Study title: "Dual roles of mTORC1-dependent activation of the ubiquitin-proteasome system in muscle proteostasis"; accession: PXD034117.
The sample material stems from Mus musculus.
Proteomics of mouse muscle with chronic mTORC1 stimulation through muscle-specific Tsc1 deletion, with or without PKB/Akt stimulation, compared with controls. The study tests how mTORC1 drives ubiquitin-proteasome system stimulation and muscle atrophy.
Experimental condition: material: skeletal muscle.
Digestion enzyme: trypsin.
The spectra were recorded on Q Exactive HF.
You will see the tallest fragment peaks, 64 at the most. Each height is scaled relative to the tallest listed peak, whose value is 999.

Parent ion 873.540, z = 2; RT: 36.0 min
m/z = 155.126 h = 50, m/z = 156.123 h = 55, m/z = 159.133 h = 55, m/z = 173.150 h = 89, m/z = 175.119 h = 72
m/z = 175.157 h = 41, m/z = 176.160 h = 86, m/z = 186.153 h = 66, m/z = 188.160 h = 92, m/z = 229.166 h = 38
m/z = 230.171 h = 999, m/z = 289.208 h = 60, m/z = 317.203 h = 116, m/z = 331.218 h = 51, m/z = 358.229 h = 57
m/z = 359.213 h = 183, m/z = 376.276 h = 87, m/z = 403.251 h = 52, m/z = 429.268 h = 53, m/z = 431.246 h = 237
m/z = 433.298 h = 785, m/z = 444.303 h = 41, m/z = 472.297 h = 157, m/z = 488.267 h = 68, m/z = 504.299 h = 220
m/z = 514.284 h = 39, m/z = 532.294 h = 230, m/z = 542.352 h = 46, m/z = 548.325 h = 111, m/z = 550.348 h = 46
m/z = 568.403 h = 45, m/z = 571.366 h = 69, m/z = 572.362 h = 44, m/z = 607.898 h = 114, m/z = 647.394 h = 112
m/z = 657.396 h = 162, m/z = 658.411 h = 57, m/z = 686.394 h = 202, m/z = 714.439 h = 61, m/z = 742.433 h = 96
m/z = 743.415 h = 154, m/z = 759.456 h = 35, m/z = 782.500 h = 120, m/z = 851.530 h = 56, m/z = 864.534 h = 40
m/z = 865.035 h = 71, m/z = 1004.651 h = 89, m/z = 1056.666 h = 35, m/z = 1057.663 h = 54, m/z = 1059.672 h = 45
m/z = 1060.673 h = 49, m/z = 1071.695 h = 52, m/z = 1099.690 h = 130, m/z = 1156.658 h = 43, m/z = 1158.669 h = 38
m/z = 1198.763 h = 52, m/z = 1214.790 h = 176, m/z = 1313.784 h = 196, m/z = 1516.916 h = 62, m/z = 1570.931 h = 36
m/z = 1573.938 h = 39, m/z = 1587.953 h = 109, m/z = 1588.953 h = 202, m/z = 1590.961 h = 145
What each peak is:
376.276  y1
433.298  y2
548.325  y3
647.394  y4
1004.651  y5
1214.790  y7
607.898  y7^2
317.203  b1
431.246  b2
532.294  b3
742.433  b5
1099.690  b6
550.348  b6^2
1198.763  b7
1313.784  b8
657.396  b8^2
514.284  b3-18
289.208  a1
403.251  a2
504.299  a3
714.439  a5
1071.695  a6
864.534  precursor-18^2
865.035  precursor-17^2
568.403  PIK[TMT6plex] internal
572.362  K[TMT6plex]VD internal
782.500  PIK[TMT6plex]VD internal
230.171  cleaved tag
Hits:
* [TMT6plex]-SNTPIK[TMT6plex]VDGK[TMT6plex]: almost certain
Chemical formula: C69[13C]12H139N16[15N]3O22
Theoretical neutral mass: 1745.0656 Da
Explained intensity: 62%
Cleavages seen: 8 of 9